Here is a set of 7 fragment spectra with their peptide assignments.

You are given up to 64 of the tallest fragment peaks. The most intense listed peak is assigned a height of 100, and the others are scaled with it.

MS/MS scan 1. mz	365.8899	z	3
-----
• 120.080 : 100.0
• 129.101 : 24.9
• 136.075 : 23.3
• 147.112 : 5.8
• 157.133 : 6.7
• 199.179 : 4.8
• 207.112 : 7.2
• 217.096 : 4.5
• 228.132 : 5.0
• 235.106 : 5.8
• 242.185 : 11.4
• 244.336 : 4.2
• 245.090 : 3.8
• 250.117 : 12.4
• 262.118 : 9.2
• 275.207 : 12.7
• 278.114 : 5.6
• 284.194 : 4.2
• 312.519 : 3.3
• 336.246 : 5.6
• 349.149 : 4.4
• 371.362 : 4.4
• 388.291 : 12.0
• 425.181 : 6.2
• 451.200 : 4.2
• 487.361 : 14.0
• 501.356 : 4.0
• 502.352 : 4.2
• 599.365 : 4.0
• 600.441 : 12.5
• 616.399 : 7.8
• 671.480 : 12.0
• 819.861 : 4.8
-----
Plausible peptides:
- FNYAIVLKK | high, 99%
Chemical formula: C54H86N12O12 | Precursor error: -0.9 ppm | Share of listed intensity explained: 83% | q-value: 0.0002 | Protein match: RNA polymerase-associated protein CTR9 (ctr-9, Q03560) | Observed mass: 1094.648 Da
Ion assignments:
-----
• 120.080 : 100.0 <imm(F)>
• 129.101 : 24.9 <y1-H2O+>
• 136.075 : 23.3 <imm(Y)>
• 147.112 : 5.8 <y1+>
• 157.133 : 6.7 <?>
• 199.179 : 4.8 <?>
• 207.112 : 7.2 <internal YA-CO>
• 217.096 : 4.5 <?>
• 228.132 : 5.0 <?>
• 235.106 : 5.8 <internal YA>
• 242.185 : 11.4 <internal LK>
• 244.336 : 4.2 <?>
• 245.090 : 3.8 <b2-NH3+>
• 250.117 : 12.4 <internal NY-CO>
• 262.118 : 9.2 <b2+>
• 275.207 : 12.7 <y2+>
• 278.114 : 5.6 <internal NY>
• 284.194 : 4.2 <internal AIV>
• 312.519 : 3.3 <?>
• 336.246 : 5.6 <y6++>
• 349.149 : 4.4 <internal NYA>
• 371.362 : 4.4 <?>
• 388.291 : 12.0 <y3+>
• 425.181 : 6.2 <b3+>
• 451.200 : 4.2 <?>
• 487.361 : 14.0 <y4+>
• 501.356 : 4.0 <?>
• 502.352 : 4.2 <?>
• 599.365 : 4.0 <?>
• 600.441 : 12.5 <y5+>
• 616.399 : 7.8 <?>
• 671.480 : 12.0 <y6+>
• 819.861 : 4.8 <?>
-----

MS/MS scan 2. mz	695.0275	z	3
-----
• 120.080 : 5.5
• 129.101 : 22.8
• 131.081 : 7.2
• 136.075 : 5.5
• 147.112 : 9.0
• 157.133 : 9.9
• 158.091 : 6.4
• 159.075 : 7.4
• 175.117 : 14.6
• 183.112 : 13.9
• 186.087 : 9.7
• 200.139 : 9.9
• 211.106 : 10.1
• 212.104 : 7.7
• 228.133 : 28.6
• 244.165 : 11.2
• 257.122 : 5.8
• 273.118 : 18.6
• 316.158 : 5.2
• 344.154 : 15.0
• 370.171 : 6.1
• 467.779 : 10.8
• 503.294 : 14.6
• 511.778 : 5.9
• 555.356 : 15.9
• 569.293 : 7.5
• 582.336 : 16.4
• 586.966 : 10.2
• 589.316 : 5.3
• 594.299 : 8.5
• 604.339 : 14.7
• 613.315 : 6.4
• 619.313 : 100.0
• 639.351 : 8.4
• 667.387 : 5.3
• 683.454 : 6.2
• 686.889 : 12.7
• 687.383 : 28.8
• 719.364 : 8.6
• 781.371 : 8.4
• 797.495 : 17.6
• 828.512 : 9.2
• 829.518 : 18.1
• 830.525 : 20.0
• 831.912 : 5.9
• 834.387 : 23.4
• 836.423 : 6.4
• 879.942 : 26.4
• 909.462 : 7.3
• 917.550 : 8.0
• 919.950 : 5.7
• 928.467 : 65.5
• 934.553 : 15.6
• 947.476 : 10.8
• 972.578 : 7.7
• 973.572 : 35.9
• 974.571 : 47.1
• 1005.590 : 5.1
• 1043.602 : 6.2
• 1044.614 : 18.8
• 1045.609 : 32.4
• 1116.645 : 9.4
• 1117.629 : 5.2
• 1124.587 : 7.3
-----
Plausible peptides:
- LNPPNLEETKIDDTTINR | fairly high, 90%
Chemical formula: C88H147N25O33 | Precursor error: +0.7 ppm | Share of listed intensity explained: 37% | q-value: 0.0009 | Protein match: Condensin-2 complex subunit hcp-6 (hcp-6, Q95Y84) | Observed mass: 2082.061 Da
Ion assignments:
-----
• 120.080 : 5.5 <?>
• 129.101 : 22.8 <?>
• 131.081 : 7.2 <?>
• 136.075 : 5.5 <?>
• 147.112 : 9.0 <?>
• 157.133 : 9.9 <?>
• 158.091 : 6.4 <y1-NH3+>
• 159.075 : 7.4 <?>
• 175.117 : 14.6 <y1+>
• 183.112 : 13.9 <?>
• 186.087 : 9.7 <?>
• 200.139 : 9.9 <a2+>
• 211.106 : 10.1 <b2-NH3+>
• 212.104 : 7.7 <?>
• 228.133 : 28.6 <b2+>
• 244.165 : 11.2 <?>
• 257.122 : 5.8 <?>
• 273.118 : 18.6 <?>
• 316.158 : 5.2 <?>
• 344.154 : 15.0 <?>
• 370.171 : 6.1 <?>
• 467.779 : 10.8 <?>
• 503.294 : 14.6 <y4+>
• 511.778 : 5.9 <?>
• 555.356 : 15.9 <?>
• 569.293 : 7.5 <?>
• 582.336 : 16.4 <?>
• 586.966 : 10.2 <y15+++>
• 589.316 : 5.3 <?>
• 594.299 : 8.5 <?>
• 604.339 : 14.7 <y5+>
• 613.315 : 6.4 <?>
• 619.313 : 100.0 <y16+++>
• 639.351 : 8.4 <?>
• 667.387 : 5.3 <?>
• 683.454 : 6.2 <?>
• 686.889 : 12.7 <?>
• 687.383 : 28.8 <?>
• 719.364 : 8.6 <y6+>
• 781.371 : 8.4 <?>
• 797.495 : 17.6 <?>
• 828.512 : 9.2 <?>
• 829.518 : 18.1 <?>
• 830.525 : 20.0 <?>
• 831.912 : 5.9 <?>
• 834.387 : 23.4 <y7+>
• 836.423 : 6.4 <?>
• 879.942 : 26.4 <y15++>
• 909.462 : 7.3 <?>
• 917.550 : 8.0 <?>
• 919.950 : 5.7 <y16-NH3++>
• 928.467 : 65.5 <y16++>
• 934.553 : 15.6 <?>
• 947.476 : 10.8 <y8+>
• 972.578 : 7.7 <?>
• 973.572 : 35.9 <?>
• 974.571 : 47.1 <?>
• 1005.590 : 5.1 <?>
• 1043.602 : 6.2 <?>
• 1044.614 : 18.8 <?>
• 1045.609 : 32.4 <?>
• 1116.645 : 9.4 <?>
• 1117.629 : 5.2 <?>
• 1124.587 : 7.3 <?>
-----

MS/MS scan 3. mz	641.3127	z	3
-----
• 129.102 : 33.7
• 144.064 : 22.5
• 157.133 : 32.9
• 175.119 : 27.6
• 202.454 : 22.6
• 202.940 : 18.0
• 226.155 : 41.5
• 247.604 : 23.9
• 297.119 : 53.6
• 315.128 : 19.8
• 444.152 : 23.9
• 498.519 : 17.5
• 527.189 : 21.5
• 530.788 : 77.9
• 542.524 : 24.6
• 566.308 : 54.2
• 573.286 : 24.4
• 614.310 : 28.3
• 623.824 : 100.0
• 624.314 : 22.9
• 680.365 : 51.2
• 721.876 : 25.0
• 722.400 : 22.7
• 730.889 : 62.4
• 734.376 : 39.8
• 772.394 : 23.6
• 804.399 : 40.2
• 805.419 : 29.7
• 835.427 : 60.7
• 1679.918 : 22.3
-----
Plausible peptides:
- EGQM[+15.9949]TIDAPKTGSNTTVR | high, 99%
Chemical formula: C77H132N24O31S | Precursor error: -2.5 ppm | Share of listed intensity explained: 63% | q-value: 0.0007 | Protein match: Stress-induced protein 1 (sip-1, Q20363) | Observed mass: 1920.916 Da
Ion assignments:
-----
• 129.102 : 33.7 <?>
• 144.064 : 22.5 <?>
• 157.133 : 32.9 <?>
• 175.119 : 27.6 <y1+>
• 202.454 : 22.6 <?>
• 202.940 : 18.0 <?>
• 226.155 : 41.5 <internal PK>
• 247.604 : 23.9 <?>
• 297.119 : 53.6 <b3-H2O+>
• 315.128 : 19.8 <b3+>
• 444.152 : 23.9 <b4-H2O+>
• 498.519 : 17.5 <?>
• 527.189 : 21.5 <?>
• 530.788 : 77.9 <y10++>
• 542.524 : 24.6 <?>
• 566.308 : 54.2 <y11++>
• 573.286 : 24.4 <?>
• 614.310 : 28.3 <?>
• 623.824 : 100.0 <y12++>
• 624.314 : 22.9 <?>
• 680.365 : 51.2 <y13++>
• 721.876 : 25.0 <y14-H2O++>
• 722.400 : 22.7 <?>
• 730.889 : 62.4 <y14++>
• 734.376 : 39.8 <y7+>
• 772.394 : 23.6 <?>
• 804.399 : 40.2 <y15++>
• 805.419 : 29.7 <?>
• 835.427 : 60.7 <y8+>
• 1679.918 : 22.3 <?>
-----

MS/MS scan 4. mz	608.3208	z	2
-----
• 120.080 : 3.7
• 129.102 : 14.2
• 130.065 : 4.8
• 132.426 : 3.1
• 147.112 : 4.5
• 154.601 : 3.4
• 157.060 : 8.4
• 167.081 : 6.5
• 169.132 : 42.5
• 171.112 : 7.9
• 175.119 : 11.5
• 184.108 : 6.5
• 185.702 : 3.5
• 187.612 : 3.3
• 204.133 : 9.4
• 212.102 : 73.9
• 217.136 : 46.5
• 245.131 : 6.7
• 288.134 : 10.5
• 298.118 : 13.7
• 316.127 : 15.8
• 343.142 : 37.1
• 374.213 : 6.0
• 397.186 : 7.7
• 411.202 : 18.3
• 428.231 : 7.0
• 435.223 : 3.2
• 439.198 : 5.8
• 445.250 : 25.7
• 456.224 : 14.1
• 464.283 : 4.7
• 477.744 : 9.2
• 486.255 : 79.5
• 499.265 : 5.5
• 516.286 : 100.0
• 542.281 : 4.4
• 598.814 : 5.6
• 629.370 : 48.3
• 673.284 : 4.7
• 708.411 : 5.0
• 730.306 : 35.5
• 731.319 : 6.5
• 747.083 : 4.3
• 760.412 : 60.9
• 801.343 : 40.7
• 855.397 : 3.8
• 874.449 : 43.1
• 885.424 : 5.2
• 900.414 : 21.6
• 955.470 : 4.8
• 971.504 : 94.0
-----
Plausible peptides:
- LMPNMIAAQAR | high, 99%
Chemical formula: C51H90N16O14S2 | Precursor error: +0.5 ppm | Share of listed intensity explained: 67% | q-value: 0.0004 | Protein match: AP-3 complex subunit beta (apb-3, O45718) | Observed mass: 1214.627 Da
Ion assignments:
-----
• 120.080 : 3.7 <?>
• 129.102 : 14.2 <?>
• 130.065 : 4.8 <?>
• 132.426 : 3.1 <?>
• 147.112 : 4.5 <?>
• 154.601 : 3.4 <?>
• 157.060 : 8.4 <?>
• 167.081 : 6.5 <?>
• 169.132 : 42.5 <?>
• 171.112 : 7.9 <?>
• 175.119 : 11.5 <y1+>
• 184.108 : 6.5 <internal PN-CO>
• 185.702 : 3.5 <?>
• 187.612 : 3.3 <?>
• 204.133 : 9.4 <?>
• 212.102 : 73.9 <internal PN>
• 217.136 : 46.5 <a2+>
• 245.131 : 6.7 <b2+>
• 288.134 : 10.5 <?>
• 298.118 : 13.7 <?>
• 316.127 : 15.8 <?>
• 343.142 : 37.1 <internal MPN>
• 374.213 : 6.0 <y3+>
• 397.186 : 7.7 <?>
• 411.202 : 18.3 <?>
• 428.231 : 7.0 <a4+>
• 435.223 : 3.2 <?>
• 439.198 : 5.8 <b4-NH3+>
• 445.250 : 25.7 <y4+>
• 456.224 : 14.1 <b4+>
• 464.283 : 4.7 <?>
• 477.744 : 9.2 <y9-NH3++>
• 486.255 : 79.5 <y9++>
• 499.265 : 5.5 <y5-NH3+>
• 516.286 : 100.0 <y5+>
• 542.281 : 4.4 <?>
• 598.814 : 5.6 <?>
• 629.370 : 48.3 <y6+>
• 673.284 : 4.7 <?>
• 708.411 : 5.0 <?>
• 730.306 : 35.5 <?>
• 731.319 : 6.5 <?>
• 747.083 : 4.3 <?>
• 760.412 : 60.9 <y7+>
• 801.343 : 40.7 <?>
• 855.397 : 3.8 <?>
• 874.449 : 43.1 <y8+>
• 885.424 : 5.2 <?>
• 900.414 : 21.6 <?>
• 955.470 : 4.8 <?>
• 971.504 : 94.0 <y9+>
-----

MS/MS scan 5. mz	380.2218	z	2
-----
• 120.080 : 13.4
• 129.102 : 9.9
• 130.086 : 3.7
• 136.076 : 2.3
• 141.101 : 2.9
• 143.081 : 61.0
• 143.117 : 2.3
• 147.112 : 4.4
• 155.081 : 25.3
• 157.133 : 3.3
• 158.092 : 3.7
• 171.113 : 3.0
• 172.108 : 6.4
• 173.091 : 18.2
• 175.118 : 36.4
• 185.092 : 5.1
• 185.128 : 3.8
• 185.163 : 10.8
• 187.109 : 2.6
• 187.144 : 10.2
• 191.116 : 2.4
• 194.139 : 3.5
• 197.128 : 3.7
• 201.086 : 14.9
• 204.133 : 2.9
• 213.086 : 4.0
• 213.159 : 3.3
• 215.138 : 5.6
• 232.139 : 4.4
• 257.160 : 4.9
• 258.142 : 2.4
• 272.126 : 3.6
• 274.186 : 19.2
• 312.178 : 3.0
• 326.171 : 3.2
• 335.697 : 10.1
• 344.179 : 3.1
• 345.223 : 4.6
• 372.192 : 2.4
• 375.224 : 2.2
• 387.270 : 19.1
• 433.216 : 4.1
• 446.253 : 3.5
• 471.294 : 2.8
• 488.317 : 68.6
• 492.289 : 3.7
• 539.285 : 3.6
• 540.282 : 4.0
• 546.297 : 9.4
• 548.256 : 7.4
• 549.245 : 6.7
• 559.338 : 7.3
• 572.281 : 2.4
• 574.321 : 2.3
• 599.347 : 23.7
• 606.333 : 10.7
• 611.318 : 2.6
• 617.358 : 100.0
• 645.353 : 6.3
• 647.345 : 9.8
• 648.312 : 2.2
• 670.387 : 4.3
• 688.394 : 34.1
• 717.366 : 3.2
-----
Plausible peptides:
- AAETLVR | high, 99%
Chemical formula: C32H58N10O11 | Precursor error: +0.5 ppm | Share of listed intensity explained: 69% | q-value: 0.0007 | Protein match: DNA replication licensing factor mcm-6 (mcm-6, P34647) | Observed mass: 758.429 Da
Ion assignments:
-----
• 120.080 : 13.4 <?>
• 129.102 : 9.9 <?>
• 130.086 : 3.7 <?>
• 136.076 : 2.3 <?>
• 141.101 : 2.9 <?>
• 143.081 : 61.0 <b2+>
• 143.117 : 2.3 <?>
• 147.112 : 4.4 <?>
• 155.081 : 25.3 <?>
• 157.133 : 3.3 <?>
• 158.092 : 3.7 <y1-NH3+>
• 171.113 : 3.0 <?>
• 172.108 : 6.4 <?>
• 173.091 : 18.2 <internal AE-CO>
• 175.118 : 36.4 <y1+>
• 185.092 : 5.1 <?>
• 185.128 : 3.8 <?>
• 185.163 : 10.8 <internal LV-CO>
• 187.109 : 2.6 <?>
• 187.144 : 10.2 <internal TL-CO>
• 191.116 : 2.4 <?>
• 194.139 : 3.5 <?>
• 197.128 : 3.7 <internal TL-H2O>
• 201.086 : 14.9 <internal AE>
• 204.133 : 2.9 <?>
• 213.086 : 4.0 <?>
• 213.159 : 3.3 <internal LV>
• 215.138 : 5.6 <internal TL>
• 232.139 : 4.4 <?>
• 257.160 : 4.9 <y2-NH3+>
• 258.142 : 2.4 <?>
• 272.126 : 3.6 <b3+>
• 274.186 : 19.2 <y2+>
• 312.178 : 3.0 <?>
• 326.171 : 3.2 <internal ETL-H2O>
• 335.697 : 10.1 <y6-H2O++>
• 344.179 : 3.1 <internal ETL>
• 345.223 : 4.6 <?>
• 372.192 : 2.4 <?>
• 375.224 : 2.2 <?>
• 387.270 : 19.1 <y3+>
• 433.216 : 4.1 <?>
• 446.253 : 3.5 <?>
• 471.294 : 2.8 <y4-NH3+>
• 488.317 : 68.6 <y4+>
• 492.289 : 3.7 <?>
• 539.285 : 3.6 <?>
• 540.282 : 4.0 <?>
• 546.297 : 9.4 <?>
• 548.256 : 7.4 <?>
• 549.245 : 6.7 <?>
• 559.338 : 7.3 <?>
• 572.281 : 2.4 <?>
• 574.321 : 2.3 <?>
• 599.347 : 23.7 <y5-H2O+>
• 606.333 : 10.7 <?>
• 611.318 : 2.6 <?>
• 617.358 : 100.0 <y5+>
• 645.353 : 6.3 <?>
• 647.345 : 9.8 <?>
• 648.312 : 2.2 <?>
• 670.387 : 4.3 <y6-H2O+>
• 688.394 : 34.1 <y6+>
• 717.366 : 3.2 <?>
-----

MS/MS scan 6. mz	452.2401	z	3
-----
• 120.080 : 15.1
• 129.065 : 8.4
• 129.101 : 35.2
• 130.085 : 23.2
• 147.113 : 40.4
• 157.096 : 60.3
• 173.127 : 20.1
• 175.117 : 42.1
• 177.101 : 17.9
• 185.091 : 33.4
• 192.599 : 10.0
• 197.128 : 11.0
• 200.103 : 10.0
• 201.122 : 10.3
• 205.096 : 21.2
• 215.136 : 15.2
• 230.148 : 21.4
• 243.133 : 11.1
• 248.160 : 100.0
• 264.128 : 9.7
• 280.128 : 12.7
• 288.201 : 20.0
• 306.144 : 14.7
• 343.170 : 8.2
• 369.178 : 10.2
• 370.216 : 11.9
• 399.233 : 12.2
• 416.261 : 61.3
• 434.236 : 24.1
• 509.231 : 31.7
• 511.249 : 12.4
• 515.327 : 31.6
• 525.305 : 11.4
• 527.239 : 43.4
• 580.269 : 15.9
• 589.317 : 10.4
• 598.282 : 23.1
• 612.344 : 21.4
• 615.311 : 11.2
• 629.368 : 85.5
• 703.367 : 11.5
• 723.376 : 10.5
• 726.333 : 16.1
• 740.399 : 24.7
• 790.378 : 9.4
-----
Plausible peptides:
- SPPSSAAQNVQLR | high, 99%
Chemical formula: C56H95N19O20 | Precursor error: -1.2 ppm | Share of listed intensity explained: 53% | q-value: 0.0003 | Protein match: Cullin-associated NEDD8-dissociated protein 1 (cand-1, G5ED41) | Observed mass: 1353.698 Da
Ion assignments:
-----
• 120.080 : 15.1 <?>
• 129.065 : 8.4 <?>
• 129.101 : 35.2 <?>
• 130.085 : 23.2 <?>
• 147.113 : 40.4 <?>
• 157.096 : 60.3 <a2+>
• 173.127 : 20.1 <?>
• 175.117 : 42.1 <y1+>
• 177.101 : 17.9 <?>
• 185.091 : 33.4 <b2+>
• 192.599 : 10.0 <?>
• 197.128 : 11.0 <?>
• 200.103 : 10.0 <internal AQ>
• 201.122 : 10.3 <?>
• 205.096 : 21.2 <?>
• 215.136 : 15.2 <?>
• 230.148 : 21.4 <?>
• 243.133 : 11.1 <?>
• 248.160 : 100.0 <?>
• 264.128 : 9.7 <b3-H2O+>
• 280.128 : 12.7 <?>
• 288.201 : 20.0 <y2+>
• 306.144 : 14.7 <?>
• 343.170 : 8.2 <?>
• 369.178 : 10.2 <b4+>
• 370.216 : 11.9 <?>
• 399.233 : 12.2 <y3-NH3+>
• 416.261 : 61.3 <y3+>
• 434.236 : 24.1 <?>
• 509.231 : 31.7 <b6-H2O+>
• 511.249 : 12.4 <internal PPSSAA>
• 515.327 : 31.6 <y4+>
• 525.305 : 11.4 <?>
• 527.239 : 43.4 <b6+>
• 580.269 : 15.9 <b7-H2O+>
• 589.317 : 10.4 <?>
• 598.282 : 23.1 <b7+>
• 612.344 : 21.4 <y5-NH3+>
• 615.311 : 11.2 <?>
• 629.368 : 85.5 <y5+>
• 703.367 : 11.5 <?>
• 723.376 : 10.5 <?>
• 726.333 : 16.1 <b8+>
• 740.399 : 24.7 <y6-NH3+>
• 790.378 : 9.4 <?>
-----

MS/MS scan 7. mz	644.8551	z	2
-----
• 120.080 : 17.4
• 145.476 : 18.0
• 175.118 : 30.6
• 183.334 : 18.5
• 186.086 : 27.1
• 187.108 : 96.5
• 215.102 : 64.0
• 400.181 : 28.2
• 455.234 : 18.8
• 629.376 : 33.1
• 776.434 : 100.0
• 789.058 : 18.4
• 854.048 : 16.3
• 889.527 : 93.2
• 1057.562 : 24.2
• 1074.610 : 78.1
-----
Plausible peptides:
- DVGQIFNNLLR | high, 99%
Chemical formula: C57H93N17O17 | Precursor error: +1.6 ppm | Share of listed intensity explained: 87% | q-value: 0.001 | Protein match: MO25 (MOuse embryo scaffolding Protein) homolog (mop-25.1, Q21643) | Observed mass: 1287.696 Da
Ion assignments:
-----
• 120.080 : 17.4 <imm(F)>
• 145.476 : 18.0 <?>
• 175.118 : 30.6 <y1+>
• 183.334 : 18.5 <?>
• 186.086 : 27.1 <internal GQ>
• 187.108 : 96.5 <a2+>
• 215.102 : 64.0 <b2+>
• 400.181 : 28.2 <b4+>
• 455.234 : 18.8 <?>
• 629.376 : 33.1 <y5+>
• 776.434 : 100.0 <y6+>
• 789.058 : 18.4 <?>
• 854.048 : 16.3 <?>
• 889.527 : 93.2 <y7+>
• 1057.562 : 24.2 <y9-NH3+>
• 1074.610 : 78.1 <y9+>
-----

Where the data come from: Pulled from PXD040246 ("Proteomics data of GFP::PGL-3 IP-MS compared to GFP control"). The sample under study is from Caenorhabditis elegans. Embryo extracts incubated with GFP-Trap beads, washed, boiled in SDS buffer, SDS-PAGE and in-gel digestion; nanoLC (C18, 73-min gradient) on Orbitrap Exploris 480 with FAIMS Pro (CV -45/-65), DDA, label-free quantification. Recorded for this sample: material: embryos; treatment: heat stress (26 °C); extract: GFP-Trap immunoprecipitation. Proteins were digested with trypsin. Note that the data were acquired on Orbitrap Exploris 480 with HCD fragmentation.